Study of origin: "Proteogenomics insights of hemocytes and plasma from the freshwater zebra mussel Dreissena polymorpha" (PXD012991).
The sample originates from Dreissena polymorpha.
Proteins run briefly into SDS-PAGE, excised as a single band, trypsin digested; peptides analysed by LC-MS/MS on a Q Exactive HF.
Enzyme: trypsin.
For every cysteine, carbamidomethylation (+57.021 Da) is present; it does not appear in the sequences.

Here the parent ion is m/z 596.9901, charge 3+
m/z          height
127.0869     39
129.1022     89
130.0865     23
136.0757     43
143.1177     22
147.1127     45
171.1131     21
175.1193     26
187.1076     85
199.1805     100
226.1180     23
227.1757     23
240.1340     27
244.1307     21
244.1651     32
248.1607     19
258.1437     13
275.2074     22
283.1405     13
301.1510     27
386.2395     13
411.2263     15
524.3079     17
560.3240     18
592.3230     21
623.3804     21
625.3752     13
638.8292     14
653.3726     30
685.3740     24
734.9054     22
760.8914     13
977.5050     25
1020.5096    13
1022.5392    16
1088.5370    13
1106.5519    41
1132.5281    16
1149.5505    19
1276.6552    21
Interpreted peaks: no ion series assigned
Peptide call: unidentified